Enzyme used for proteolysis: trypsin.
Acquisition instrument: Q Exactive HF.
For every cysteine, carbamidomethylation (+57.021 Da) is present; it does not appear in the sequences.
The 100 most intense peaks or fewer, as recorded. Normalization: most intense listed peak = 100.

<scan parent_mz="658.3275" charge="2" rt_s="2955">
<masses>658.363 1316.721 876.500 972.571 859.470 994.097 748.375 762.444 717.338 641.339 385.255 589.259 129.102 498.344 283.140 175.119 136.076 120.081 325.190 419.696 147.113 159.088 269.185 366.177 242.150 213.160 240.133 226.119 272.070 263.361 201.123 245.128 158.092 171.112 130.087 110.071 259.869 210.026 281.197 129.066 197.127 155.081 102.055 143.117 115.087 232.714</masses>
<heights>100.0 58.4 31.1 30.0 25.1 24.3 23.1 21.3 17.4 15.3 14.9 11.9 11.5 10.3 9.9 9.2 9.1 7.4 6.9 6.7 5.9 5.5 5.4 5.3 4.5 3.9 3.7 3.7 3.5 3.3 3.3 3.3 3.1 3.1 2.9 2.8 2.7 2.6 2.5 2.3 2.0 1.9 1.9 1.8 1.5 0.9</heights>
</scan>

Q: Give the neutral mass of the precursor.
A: 1314.640 Da, calculated as (m/z − 1.00728) × 2.

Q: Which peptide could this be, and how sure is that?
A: (pyro)-QCPANTYLPLR
Conf.: 99%

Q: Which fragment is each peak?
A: 175.119 is y1, 385.255 is y3, 498.344 is y4, 762.444 is y6, 876.500 is y7, 272.070 is b2, 158.092 is y1-NH3, 859.470 is y7-NH3, 283.140 is PAN internal, 136.076 is imm. Y

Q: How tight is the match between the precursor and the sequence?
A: The expected m/z is 658.3268, making the error +1.1 ppm.

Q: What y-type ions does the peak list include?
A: y1, y3, y4, y6 and y7.